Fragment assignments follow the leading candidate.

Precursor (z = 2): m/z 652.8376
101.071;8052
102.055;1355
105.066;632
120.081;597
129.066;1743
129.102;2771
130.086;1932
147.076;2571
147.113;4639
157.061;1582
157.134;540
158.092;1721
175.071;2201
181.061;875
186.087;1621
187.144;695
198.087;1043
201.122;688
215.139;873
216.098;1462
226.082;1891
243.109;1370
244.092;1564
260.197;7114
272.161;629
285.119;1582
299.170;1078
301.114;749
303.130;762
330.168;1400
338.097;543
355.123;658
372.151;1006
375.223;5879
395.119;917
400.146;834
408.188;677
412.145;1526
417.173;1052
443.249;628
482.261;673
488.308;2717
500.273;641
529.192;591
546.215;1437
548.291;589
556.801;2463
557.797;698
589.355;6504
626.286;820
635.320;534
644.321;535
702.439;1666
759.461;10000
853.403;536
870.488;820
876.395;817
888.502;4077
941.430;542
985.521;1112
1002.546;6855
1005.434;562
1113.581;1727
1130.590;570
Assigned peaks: 759.46 = y7 | 101.07 = Imm-Q | 260.20 = y2 | 1002.55 = y9 | 589.36 = y5 | 375.22 = y3 | 147.11 = y1 | 888.50 = y8 | 129.10 = y1-H2O | 488.31 = y4 | 147.08 = a2 | 556.80 = y10-H2O++ | 175.07 = b2 | 130.09 = y1-NH3 | 226.08 = NE-H2O internal | 1113.58 = y10-NH3 | 702.44 = y6 | 157.06 = b2-H2O | 285.12 = b3-H2O | 244.09 = NE internal | 216.10 = SQ internal | 546.22 = b5 | 330.17 = TID internal | 243.11 = QN internal | 102.06 = Imm-E | 985.52 = y9-NH3 | 417.17 = b4 | 198.09 = SQ-H2O internal | 372.15 = QNE internal | 215.14 = LT internal | 400.15 = b4-NH3 | 870.49 = y8-H2O | 303.13 = b3 | 301.11 = NEG internal | 187.14 = LT-CO internal | 272.16 = GLT internal | 443.25 = LTID internal | 529.19 = b5-NH3 | 644.32 = prec-NH3++
Best match: SSQNEGLTIDLK (0.99)
Modified residues: none | Theoretical neutral mass: 1303.6620 Da | Precursor mass error: -1.0 ppm | Backbone bonds with an ion: 10 of 11 | Source protein: Non-POU domain-containing octamer-binding protein (NONO, Q15233) | Protein positions: 49-60 | Protein's organism: Homo sapiens | Observed mass: 1303.661 Da

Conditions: This sample is of Homo sapiens origin. Sample details: method: Q Exactive, LC-MS/MS. Tandem mass spectra were obtained by HCD.